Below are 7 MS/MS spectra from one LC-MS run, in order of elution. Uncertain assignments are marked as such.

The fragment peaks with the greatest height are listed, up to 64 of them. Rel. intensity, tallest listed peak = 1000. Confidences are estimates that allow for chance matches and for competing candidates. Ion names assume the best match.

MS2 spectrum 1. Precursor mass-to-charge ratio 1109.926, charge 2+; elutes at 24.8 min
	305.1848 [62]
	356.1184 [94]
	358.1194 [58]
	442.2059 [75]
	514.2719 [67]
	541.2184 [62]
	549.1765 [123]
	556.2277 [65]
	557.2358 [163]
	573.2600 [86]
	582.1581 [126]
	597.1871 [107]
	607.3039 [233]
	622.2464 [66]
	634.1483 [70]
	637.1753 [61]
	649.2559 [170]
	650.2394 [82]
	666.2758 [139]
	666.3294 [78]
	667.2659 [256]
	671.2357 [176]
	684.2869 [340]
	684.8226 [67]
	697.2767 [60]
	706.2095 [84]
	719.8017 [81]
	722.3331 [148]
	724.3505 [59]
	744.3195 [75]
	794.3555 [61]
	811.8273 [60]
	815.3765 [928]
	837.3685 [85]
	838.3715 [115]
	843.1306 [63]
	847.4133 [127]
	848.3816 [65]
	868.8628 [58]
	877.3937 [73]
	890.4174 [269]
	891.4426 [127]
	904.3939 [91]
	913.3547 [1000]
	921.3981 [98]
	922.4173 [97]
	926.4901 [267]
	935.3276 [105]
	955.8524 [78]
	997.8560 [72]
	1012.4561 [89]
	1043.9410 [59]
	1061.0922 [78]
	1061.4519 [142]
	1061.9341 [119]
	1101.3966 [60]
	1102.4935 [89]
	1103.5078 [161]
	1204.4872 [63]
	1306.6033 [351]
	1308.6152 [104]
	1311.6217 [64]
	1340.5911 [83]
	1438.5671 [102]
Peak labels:
684.2869 → b7-H3PO4
890.4174 → y10
607.3039 → y7
722.3331 → y8
838.3715 → b9-H3PO4
597.1871 → b5
1102.4935 → y12
877.3937 → y19-H3PO4²⁺
556.2277 → b6-H3PO4
305.1848 → y3
637.1753 → b6-NH3
811.8273 → y17²⁺
1101.3966 → precursor-NH3²⁺
868.8628 → y18²⁺
Peptide matches:
#1 S(ph)LSDNGQPGT(ph)PDPADSGGTSAK (prob. 80%)
#2 SLS(ph)DNGQPGT(ph)PDPADSGGTSAK (prob. 20%)
Source protein: Small subunit processome component 20 homolog (UTP20, O75691); Precursor neutral mass: 2217.837 Da

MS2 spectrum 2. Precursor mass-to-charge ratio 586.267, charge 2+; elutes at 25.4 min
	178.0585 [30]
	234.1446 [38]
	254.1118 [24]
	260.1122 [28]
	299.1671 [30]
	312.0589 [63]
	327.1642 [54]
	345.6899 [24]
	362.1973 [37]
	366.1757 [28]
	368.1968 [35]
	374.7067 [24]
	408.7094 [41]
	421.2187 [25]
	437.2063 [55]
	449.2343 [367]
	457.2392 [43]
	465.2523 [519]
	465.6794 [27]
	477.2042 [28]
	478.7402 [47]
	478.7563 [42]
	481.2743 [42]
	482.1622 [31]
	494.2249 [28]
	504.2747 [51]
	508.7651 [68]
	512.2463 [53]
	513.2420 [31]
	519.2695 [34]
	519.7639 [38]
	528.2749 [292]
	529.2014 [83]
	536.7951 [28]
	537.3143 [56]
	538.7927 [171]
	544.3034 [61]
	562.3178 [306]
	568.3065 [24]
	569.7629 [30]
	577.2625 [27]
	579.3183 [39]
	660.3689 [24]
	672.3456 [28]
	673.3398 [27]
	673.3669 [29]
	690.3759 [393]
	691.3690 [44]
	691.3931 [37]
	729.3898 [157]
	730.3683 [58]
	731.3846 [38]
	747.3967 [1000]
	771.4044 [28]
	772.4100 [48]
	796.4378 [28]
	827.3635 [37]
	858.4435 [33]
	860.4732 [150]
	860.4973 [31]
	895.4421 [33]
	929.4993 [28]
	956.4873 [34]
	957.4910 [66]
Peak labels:
747.3967 → y8
465.2523 → y10-H3PO4²⁺
690.3759 → y7
449.2343 → y5
562.3178 → y6
729.3898 → y8-H2O
860.4732 → y9
508.7651 → y11-H3PO4²⁺
312.0589 → b3
544.3034 → y6-H2O
730.3683 → y8-NH3
327.1642 → b4-H3PO4
512.2463 → b6-H3PO4
234.1446 → y2
362.1973 → y4
482.1622 → b5
929.4993 → y10-H3PO4
577.2625 → precursor-H2O²⁺
673.3398 → y7-NH3
345.6899 → y7²⁺
Peptide matches:
#1 GSS(ph)LGQISGASK (prob. 90%)
#2 GS(ph)SLGQISGASK (prob. 10%)
Formula: C44H79N14O21P; Matched intensity: 63%; Backbone bonds with an ion: 7 of 11; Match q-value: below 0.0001; Source protein: Sodium channel protein type 7 subunit alpha (SCN7A, Q01118); Precursor neutral mass: 1170.519 Da

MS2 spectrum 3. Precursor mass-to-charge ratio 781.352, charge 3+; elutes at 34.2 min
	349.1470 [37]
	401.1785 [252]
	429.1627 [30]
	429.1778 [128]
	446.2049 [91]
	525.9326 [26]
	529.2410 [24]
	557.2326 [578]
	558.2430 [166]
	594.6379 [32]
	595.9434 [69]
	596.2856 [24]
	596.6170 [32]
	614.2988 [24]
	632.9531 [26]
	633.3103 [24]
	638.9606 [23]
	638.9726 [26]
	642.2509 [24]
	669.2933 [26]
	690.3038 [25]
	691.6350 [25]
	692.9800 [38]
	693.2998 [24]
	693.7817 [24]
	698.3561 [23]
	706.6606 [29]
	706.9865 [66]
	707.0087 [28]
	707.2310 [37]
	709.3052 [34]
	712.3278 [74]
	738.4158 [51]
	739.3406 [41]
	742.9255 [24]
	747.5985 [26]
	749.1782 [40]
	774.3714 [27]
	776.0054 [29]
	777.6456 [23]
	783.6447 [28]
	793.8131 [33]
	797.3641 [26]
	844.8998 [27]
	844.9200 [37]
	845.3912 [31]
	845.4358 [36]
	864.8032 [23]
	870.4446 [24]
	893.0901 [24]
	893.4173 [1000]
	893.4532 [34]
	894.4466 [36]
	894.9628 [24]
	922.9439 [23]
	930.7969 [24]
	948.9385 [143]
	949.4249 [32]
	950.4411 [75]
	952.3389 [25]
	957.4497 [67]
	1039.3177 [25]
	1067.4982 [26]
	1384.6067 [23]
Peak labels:
893.4173 → y18²⁺
557.2326 → b5
948.9385 → y19-NH3²⁺
429.1778 → b4
446.2049 → internal PGYQ
957.4497 → y19²⁺
738.4158 → y8
739.3406 → y15²⁺
793.8131 → b15-H2O²⁺
844.8998 → y17²⁺
1067.4982 → y21²⁺
529.2410 → a5
Peptide matches:
#1 (pyro)-QPGYQPPNPHPGPSS(ph)PPAAPASK (prob. 75%)
#2 (pyro)-QPGYQPPNPHPGPS(ph)SPPAAPASK (prob. 15%)
Source protein: Ribonuclease P protein subunit p25 (RPP25, Q9BUL9); Precursor neutral mass: 2341.034 Da

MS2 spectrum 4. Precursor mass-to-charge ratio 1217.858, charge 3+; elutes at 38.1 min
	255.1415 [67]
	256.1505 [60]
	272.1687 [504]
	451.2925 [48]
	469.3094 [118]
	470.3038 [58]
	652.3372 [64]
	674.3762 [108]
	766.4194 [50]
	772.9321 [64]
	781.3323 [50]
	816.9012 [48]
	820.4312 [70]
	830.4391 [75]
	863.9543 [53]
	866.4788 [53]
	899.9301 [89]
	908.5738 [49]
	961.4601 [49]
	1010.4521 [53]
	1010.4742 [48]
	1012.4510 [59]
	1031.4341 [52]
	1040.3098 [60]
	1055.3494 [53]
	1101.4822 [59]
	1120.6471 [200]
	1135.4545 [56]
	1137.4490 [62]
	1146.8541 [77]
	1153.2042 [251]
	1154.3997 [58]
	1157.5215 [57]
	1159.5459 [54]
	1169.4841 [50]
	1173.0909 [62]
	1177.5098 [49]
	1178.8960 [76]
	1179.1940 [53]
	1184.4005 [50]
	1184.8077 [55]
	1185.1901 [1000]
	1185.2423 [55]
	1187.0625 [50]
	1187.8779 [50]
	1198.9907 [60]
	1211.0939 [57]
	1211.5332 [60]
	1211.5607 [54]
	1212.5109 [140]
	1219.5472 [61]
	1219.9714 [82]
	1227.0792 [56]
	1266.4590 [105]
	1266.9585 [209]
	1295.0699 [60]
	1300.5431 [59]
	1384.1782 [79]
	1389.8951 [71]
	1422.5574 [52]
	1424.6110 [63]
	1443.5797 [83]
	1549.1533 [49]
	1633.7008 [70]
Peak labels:
1185.1901 → precursor-H3PO4³⁺
272.1687 → y2
1266.9585 → y20²⁺ M+1
1120.6471 → b10
469.3094 → b4
1266.4590 → y20²⁺
1443.5797 → b24²⁺
255.1415 → y2-NH3
652.3372 → internal PVSRPD
863.9543 → b16-H3PO4²⁺
1055.3494 → y16²⁺
1010.4521 → y8
908.5738 → b8
961.4601 → b17-NH3²⁺
Peptide matches:
#1 KVQIPVSRPDPEPVS(ph)DNEEDS(ph)YDEEIHDPR (prob. 45%)
#2 KVQIPVSRPDPEPVS(ph)DNEEDSY(ph)DEEIHDPR (prob. 35%)
#3 KVQIPVSRPDPEPVSDNEEDS(ph)Y(ph)DEEIHDPR (prob. 5%)
Source protein: Tight junction protein 1 (TJP1, Q07157); Precursor neutral mass: 3650.552 Da

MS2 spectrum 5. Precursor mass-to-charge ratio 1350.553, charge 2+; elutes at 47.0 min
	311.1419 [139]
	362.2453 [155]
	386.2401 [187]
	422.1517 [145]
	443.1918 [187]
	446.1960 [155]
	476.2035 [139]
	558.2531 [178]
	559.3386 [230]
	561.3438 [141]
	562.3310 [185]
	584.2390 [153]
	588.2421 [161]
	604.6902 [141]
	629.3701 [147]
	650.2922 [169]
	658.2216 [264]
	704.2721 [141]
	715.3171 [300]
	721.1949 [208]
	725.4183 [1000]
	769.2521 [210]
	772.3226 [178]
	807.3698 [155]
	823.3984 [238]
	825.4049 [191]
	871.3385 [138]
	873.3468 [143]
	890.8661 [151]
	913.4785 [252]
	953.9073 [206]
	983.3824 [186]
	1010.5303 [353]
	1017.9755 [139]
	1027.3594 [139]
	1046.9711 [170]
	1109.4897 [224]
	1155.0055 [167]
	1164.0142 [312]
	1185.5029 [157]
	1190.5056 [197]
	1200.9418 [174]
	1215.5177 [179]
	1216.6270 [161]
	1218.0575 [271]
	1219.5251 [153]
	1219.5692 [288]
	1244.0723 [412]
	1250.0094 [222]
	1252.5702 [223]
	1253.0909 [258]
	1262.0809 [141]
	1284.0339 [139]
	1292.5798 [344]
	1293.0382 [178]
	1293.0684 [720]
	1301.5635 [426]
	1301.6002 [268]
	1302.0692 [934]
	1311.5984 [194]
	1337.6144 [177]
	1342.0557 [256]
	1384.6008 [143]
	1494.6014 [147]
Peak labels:
725.4183 → y7-H3PO4
1302.0692 → precursor-H3PO4²⁺ M+1
1301.5635 → precursor-H3PO4²⁺
1010.5303 → y10-H3PO4
1218.0575 → y24-H3PO4²⁺
1342.0557 → precursor-NH3²⁺
913.4785 → y9-H3PO4
823.3984 → y7
559.3386 → y5
1109.4897 → y20-NH3²⁺
1219.5251 → y11-H2O
1494.6014 → b15-H3PO4
Peptide matches:
#1 S(ph)PGSGSQSSGWHEVEPGMPS(ph)PTTLK (prob. 55%)
Precursor neutral mass: 2699.091 Da

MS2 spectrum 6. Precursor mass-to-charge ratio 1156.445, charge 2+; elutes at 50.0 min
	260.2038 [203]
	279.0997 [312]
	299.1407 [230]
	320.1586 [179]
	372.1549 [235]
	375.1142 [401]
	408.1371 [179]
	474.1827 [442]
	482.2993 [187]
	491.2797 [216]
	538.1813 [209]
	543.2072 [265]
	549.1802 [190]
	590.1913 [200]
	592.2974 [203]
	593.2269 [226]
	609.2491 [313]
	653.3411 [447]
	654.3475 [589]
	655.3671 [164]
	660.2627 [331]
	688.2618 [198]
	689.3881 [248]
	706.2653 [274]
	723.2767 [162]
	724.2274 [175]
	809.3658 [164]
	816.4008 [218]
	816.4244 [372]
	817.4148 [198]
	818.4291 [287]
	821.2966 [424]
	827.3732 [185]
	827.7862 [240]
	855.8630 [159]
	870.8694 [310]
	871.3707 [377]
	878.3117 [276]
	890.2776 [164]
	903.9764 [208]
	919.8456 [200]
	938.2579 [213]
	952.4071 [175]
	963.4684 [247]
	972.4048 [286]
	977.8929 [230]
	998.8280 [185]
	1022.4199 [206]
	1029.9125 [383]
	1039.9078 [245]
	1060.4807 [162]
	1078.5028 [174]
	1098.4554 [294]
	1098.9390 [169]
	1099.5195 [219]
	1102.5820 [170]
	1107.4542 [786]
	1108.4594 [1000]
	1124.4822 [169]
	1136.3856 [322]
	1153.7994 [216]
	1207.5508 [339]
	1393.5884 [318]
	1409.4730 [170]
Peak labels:
1107.4542 → precursor-H3PO4²⁺
653.3411 → y5
474.1827 → b5
821.2966 → b8-H3PO4
375.1142 → internal GDSD
871.3707 → y14-H3PO4²⁺ M+1
816.4244 → y6
1207.5508 → y9
1136.3856 → b11-H3PO4
1393.5884 → y11
870.8694 → y14-H3PO4²⁺
878.3117 → b9-H3PO4
706.2653 → b7-H3PO4
963.4684 → y7
919.8456 → y14²⁺
1078.5028 → y8
1060.4807 → y8-H2O
Peptide matches:
#1 VGDSDYS(ph)DGEEDFYYTEIK (prob. 98%)
Formula: C98H135N20O43P; Matched intensity: 34%; Backbone bonds with an ion: 7 of 18; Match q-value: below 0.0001; Source protein: Zinc finger protein 704 (ZNF704, Q6ZNC4); Precursor neutral mass: 2310.875 Da

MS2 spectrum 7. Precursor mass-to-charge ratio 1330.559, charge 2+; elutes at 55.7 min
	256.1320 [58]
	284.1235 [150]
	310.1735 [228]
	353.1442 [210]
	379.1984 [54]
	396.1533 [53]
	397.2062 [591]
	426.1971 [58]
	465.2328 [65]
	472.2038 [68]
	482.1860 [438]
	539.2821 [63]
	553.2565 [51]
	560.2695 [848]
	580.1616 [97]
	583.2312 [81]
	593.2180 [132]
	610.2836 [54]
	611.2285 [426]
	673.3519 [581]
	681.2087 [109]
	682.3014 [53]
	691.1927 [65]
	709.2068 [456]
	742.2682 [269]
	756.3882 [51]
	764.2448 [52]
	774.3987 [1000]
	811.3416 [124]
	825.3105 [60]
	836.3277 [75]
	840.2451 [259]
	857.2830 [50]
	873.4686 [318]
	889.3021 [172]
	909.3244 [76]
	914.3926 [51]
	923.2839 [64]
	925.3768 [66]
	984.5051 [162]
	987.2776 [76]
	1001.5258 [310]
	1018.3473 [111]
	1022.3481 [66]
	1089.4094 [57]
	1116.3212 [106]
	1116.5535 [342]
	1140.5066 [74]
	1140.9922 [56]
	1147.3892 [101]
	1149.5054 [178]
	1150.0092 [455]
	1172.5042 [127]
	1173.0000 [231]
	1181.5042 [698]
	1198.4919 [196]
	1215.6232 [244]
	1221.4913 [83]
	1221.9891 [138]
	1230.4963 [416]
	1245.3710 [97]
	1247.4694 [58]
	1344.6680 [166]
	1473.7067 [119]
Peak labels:
774.3987 → y6
560.2695 → y4
1181.5042 → y20-H3PO4²⁺
397.2062 → y3
673.3519 → y5
709.2068 → internal PGES(ph)EE
1230.4963 → y20²⁺
1116.5535 → y9
873.4686 → y7
1001.5258 → y8
1215.6232 → y10
310.1735 → y2
1198.4919 → y20-CH4SO²⁺
1344.6680 → y11
984.5051 → y8-NH3
284.1235 → internal PGE
1221.9891 → y20-NH3²⁺
811.3416 → b8-H3PO4
1473.7067 → y12
580.1616 → internal PGES(ph)E
1221.4913 → y20-H2O²⁺
909.3244 → b8
472.2038 → internal EVDQ
1022.3481 → b9-H2O
465.2328 → internal TLYS
1089.4094 → b10-H3PO4
379.1984 → y3-H2O
682.3014 → b7-H3PO4
553.2565 → b6-H3PO4
756.3882 → y6-H2O
Peptide matches:
#1 SLPGES(ph)EEMM(ox)EEVDQVTLYSYK (prob. 85%)
#2 SLPGES(ph)EEM(ox)MEEVDQVTLYSYK (prob. 10%)
Formula: C110H171N24O46PS2; Matched intensity: 63%; Backbone bonds with an ion: 13 of 21; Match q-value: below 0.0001; Source protein: Inter-alpha-trypsin inhibitor heavy chain H2 (ITIH2, P19823); Precursor neutral mass: 2659.103 Da

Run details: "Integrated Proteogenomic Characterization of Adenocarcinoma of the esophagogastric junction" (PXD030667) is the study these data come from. Organism: Homo sapiens. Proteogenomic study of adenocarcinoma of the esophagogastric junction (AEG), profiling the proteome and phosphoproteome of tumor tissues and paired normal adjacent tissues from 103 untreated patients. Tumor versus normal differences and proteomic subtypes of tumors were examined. Cleaved with trypsin. The spectra were recorded on autoflex.